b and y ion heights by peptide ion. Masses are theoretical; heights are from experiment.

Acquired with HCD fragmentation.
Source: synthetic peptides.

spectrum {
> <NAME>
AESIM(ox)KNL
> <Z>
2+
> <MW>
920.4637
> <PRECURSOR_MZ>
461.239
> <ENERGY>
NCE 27
"M/Z","Int.","label"
"132.1019","26","y1"
"201.0870","86","b2"
"246.1448","4","y2"
"288.1190","14","b3"
"317.6833","3","y5 2+"
"361.1993","14","y6 2+"
"374.2398","20","y3"
"395.6918","7","b7 2+"
"425.7206","5","y7 2+"
"521.2752","45","y4"
"548.2385","3","b5"
"634.3593","15","y5"
"721.3913","100","y6"
"790.3763","17","b7"
"850.4339","10","y7"
}

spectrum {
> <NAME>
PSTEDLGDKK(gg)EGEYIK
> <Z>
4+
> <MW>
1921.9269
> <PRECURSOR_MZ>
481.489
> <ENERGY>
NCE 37
"M/Z","Int.","label"
"147.1128","70","y1"
"185.0921","25","b2"
"260.1969","27","y2"
"286.1397","12","b3"
"415.1823","21","b4"
"423.2602","15","y3"
"530.2093","100","b5"
"554.8035","9","y8 2+"
"609.3243","19","y5"
"612.3170","26","y9 2+"
"640.8277","26","y10 2+"
"738.3668","19","y6"
"980.5048","11","y7"
}

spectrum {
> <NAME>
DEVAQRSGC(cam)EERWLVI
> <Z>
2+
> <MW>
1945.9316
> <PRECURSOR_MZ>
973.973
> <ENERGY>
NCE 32
"M/Z","Int.","label"
"132.1019","1","y1"
"231.1703","6","y2"
"245.0768","26","b2"
"344.1452","14","b3"
"415.1823","8","b4"
"543.2409","5","b5"
"686.4348","10","y5"
"699.3420","10","b6"
"709.3099","26","b12 2+"
"766.8856","4","y12 2+"
"786.3741","4","b7"
"815.4774","17","y6"
"843.3955","3","b8"
"851.9383","42","y14 2+"
"858.8915","12","b14 2+"
"908.4258","19","b15 2+"
"916.4596","100","y15 2+"
"1132.4688","9","b10"
"1161.5721","5","y9"
"1248.6041","9","y10"
"1261.5114","5","b11"
}

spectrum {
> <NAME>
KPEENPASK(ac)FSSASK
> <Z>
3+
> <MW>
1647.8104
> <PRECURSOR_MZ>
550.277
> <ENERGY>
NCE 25
"M/Z","Int.","label"
"147.1128","6","y1"
"234.1448","4","y2"
"299.6452","1","b5 2+"
"305.1819","2","y3"
"313.6609","6","y6 2+"
"348.1716","34","b6 2+"
"383.6901","16","b7 2+"
"392.2140","6","y4"
"398.7136","5","y7 2+"
"427.2061","7","b8 2+"
"442.2296","13","y8 2+"
"479.2460","25","y5"
"484.2402","1","b4"
"512.2589","8","b9 2+"
"526.2745","13","y10 2+"
"583.2960","2","y11 2+"
"585.7931","7","b10 2+"
"598.2831","98","b5"
"626.3144","47","y6"
"629.3091","2","b11 2+"
"708.3437","2","b13 2+"
"751.8597","4","b14 2+"
"766.3730","18","b7"
"796.4199","21","y7"
"853.4050","5","b8"
"883.4520","100","y8"
"954.4891","2","y9"
"1023.5106","6","b9"
}

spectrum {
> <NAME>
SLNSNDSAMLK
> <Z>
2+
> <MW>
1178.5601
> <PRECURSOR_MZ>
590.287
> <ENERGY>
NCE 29
"M/Z","Int.","label"
"147.1128","28","y1"
"201.1234","35","b2"
"260.1969","14","y2"
"315.1663","4","b3"
"391.2374","9","y3"
"462.2745","8","y4"
"549.3065","12","y5"
"664.3334","14","y6"
"778.3763","26","y7"
"865.4084","40","y8"
"979.4513","100","y9"
}

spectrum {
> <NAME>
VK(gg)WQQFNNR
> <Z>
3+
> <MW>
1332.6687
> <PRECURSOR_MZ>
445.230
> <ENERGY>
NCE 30
"M/Z","Int.","label"
"175.1190","15","y1"
"264.6501","3","b3 2+"
"275.6403","3","y4 2+"
"289.1619","17","y2"
"328.6794","14","b4 2+"
"342.2136","26","b2"
"392.7086","4","b5 2+"
"403.2048","97","y3"
"528.2929","16","b3"
"550.2732","100","y4"
"656.3514","11","b4"
"678.3318","39","y5"
"784.4100","6","b5"
"806.3904","5","y6"
"992.4697","5","y7"
}

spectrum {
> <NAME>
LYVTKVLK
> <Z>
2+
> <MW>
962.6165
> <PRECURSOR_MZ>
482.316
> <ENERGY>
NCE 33
"M/Z","Int.","label"
"147.1128","17","y1"
"260.1969","12","y2"
"277.1547","39","b2"
"344.2418","6","y6 2+"
"359.2653","18","y3"
"376.2231","4","b3"
"425.7735","14","y7 2+"
"477.2708","1","b4"
"487.3603","12","y4"
"588.4079","52","y5"
"605.3657","1","b5"
"687.4763","100","y6"
"704.4341","11","b6"
"817.5182","1","b7"
"850.5397","37","y7"
}

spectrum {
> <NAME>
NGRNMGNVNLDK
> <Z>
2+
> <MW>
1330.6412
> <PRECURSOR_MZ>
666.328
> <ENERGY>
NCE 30
"M/Z","Int.","label"
"147.1128","94","y1"
"262.1397","92","y2"
"328.1728","8","b3"
"372.6639","24","b7 2+"
"375.2238","48","y3"
"422.1982","20","b8 2+"
"479.2196","36","b9 2+"
"489.2667","39","y4"
"535.7617","30","b10 2+"
"573.2562","9","b5"
"588.3351","6","y5"
"609.3064","5","y11 2+"
"630.2776","18","b6"
"744.3206","49","b7"
"759.3995","7","y7"
"843.3890","77","b8"
"957.4319","100","b9"
"1004.4830","18","y9"
"1070.5160","72","b10"
"1185.5430","90","b11"
}

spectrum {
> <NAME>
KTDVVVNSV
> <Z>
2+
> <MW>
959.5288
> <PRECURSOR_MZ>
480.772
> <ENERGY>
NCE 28
"M/Z","Int.","label"
"118.0863","36","y1"
"205.1183","72","y2"
"230.1499","4","b2"
"272.1605","2","b5 2+"
"319.1612","16","y3"
"321.6947","6","b6 2+"
"345.1768","8","b3"
"378.7162","4","b7 2+"
"418.2296","5","y4"
"422.2322","13","b8 2+"
"444.2453","29","b4"
"517.2980","3","y5"
"543.3137","100","b5"
"642.3821","90","b6"
"756.4250","58","b7"
"843.4570","31","b8"
}

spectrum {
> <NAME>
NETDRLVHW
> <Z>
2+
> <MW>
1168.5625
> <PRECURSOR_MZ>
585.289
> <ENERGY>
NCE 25
"M/Z","Int.","label"
"205.0972","13","y1"
"244.0928","9","b2"
"342.1561","47","y2"
"345.1405","1","b3"
"355.7085","3","y5 2+"
"365.1799","1","b6 2+"
"414.7141","2","b7 2+"
"441.2245","4","y3"
"460.1674","3","b4"
"463.7458","8","y7 2+"
"483.2436","100","b8 2+"
"528.2671","5","y8 2+"
"554.3085","1","y4"
"616.2686","3","b5"
"710.4097","6","y5"
"729.3526","7","b6"
"825.4366","3","y6"
"828.4210","72","b7"
"926.4843","13","y7"
"965.4799","19","b8"
}

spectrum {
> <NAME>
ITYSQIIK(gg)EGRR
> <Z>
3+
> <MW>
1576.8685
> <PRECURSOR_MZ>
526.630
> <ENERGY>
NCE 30
"M/Z","Int.","label"
"175.1190","2","y1"
"215.1390","10","b2"
"436.7567","2","y6 2+"
"493.2987","3","y7 2+"
"557.3280","5","y8 2+"
"600.8440","26","y9 2+"
"682.3757","100","y10 2+"
"732.8995","83","y11 2+"
}

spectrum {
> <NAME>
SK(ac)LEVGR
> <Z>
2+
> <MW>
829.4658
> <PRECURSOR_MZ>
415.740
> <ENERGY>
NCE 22
"M/Z","Int.","label"
"175.1190","1","y1"
"232.1404","7","y2"
"258.1448","51","b2"
"331.2088","10","y3"
"371.2289","12","b3"
"372.2242","10","y6 2+"
"460.2514","31","y4"
"500.2715","4","b4"
"573.3355","100","y5"
"599.3399","1","b5"
}

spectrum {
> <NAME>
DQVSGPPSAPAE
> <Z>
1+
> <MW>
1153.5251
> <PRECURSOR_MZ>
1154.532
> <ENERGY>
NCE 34
"M/Z","Int.","label"
"219.0975","2","y2"
"244.0928","19","b2"
"316.1503","39","y3"
"343.1612","7","b3"
"387.1874","9","y4"
"430.1932","3","b4"
"487.2147","2","b5"
"571.2722","9","y6"
"584.2675","6","b6"
"668.3250","100","y7"
"681.3203","2","b7"
"725.3464","10","y8"
"768.3522","5","b8"
"812.3785","1","y9"
"839.3893","13","b9"
}